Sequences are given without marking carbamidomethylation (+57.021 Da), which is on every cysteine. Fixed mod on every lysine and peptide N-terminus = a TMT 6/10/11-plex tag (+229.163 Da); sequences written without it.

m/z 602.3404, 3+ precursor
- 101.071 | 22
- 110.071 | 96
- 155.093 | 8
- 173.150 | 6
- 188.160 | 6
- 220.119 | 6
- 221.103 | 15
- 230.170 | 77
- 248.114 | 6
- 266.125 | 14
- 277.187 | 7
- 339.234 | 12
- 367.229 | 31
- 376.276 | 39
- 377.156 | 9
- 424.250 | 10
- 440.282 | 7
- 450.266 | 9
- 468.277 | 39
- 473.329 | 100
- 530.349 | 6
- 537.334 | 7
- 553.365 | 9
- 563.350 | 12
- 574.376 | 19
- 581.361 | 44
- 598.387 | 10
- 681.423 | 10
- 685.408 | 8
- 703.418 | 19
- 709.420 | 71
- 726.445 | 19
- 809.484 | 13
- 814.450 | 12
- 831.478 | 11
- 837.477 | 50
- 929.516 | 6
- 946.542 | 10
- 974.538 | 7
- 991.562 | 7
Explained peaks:
* 473.33 = y2+
* 110.07 = imm(H)
* 230.17 = tag ion
* 709.42 = b4+
* 837.48 = b5+
* 581.36 = b3+
* 376.28 = y1+
* 468.28 = b2+
* 367.23 = b1+
* 101.07 = imm(Q)
* 574.38 = y3+
* 703.42 = y4+
* 266.13 = internal QH
* 809.48 = a5+
* 339.23 = a1+
* 563.35 = b3-H2O+
* 814.45 = y5-NH3+
* 831.48 = y5+
* 946.54 = a6+
* 681.42 = a4+
* 450.27 = b2-H2O+
* 553.37 = a3+
* 685.41 = y4-H2O+
* 974.54 = b6+
* 440.28 = a2+
Proposed sequence: HTLQQHQETPK
Est. probability: 0.99
Other candidates: -
Chemical formula: C73[13C]8H131N21[15N]2O23
Theoretical neutral mass: 1803.9997 Da
Error: -0.2 ppm
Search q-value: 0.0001
From protein: FMR1-interacting protein NUFIP2 (NUFIP2, Q7Z417)
Location: 79-89
Taxon: Homo sapiens
Precursor neutral mass: 1803.999 Da
Order not shown by the fragments: none

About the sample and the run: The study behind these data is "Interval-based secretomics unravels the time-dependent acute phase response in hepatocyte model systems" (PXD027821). Sample origin: Homo sapiens. Conditions of this sample: material: secretome (cell culture supernatant). Cleaved with trypsin. Run on Q Exactive.